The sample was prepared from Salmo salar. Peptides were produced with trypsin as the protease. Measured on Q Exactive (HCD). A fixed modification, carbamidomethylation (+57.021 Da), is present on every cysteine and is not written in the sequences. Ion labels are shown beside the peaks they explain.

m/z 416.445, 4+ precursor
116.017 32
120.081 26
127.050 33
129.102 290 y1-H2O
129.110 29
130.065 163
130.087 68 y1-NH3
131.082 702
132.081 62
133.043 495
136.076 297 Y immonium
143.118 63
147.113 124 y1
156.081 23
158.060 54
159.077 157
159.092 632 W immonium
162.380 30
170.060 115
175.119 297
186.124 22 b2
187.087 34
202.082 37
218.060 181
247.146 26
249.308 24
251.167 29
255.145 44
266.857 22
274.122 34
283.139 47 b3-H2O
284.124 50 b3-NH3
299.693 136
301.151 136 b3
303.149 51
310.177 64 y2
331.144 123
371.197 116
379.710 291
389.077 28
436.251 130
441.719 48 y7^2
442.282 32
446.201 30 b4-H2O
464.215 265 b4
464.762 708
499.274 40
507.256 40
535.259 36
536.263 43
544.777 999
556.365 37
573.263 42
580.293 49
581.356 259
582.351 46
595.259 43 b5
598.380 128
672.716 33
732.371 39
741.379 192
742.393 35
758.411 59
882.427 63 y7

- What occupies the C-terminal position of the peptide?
  Lysine, i.e. K.

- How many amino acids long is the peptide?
  The peptide has 13 residues.

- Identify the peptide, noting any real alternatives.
  KGDYMWSNNKEYK 99%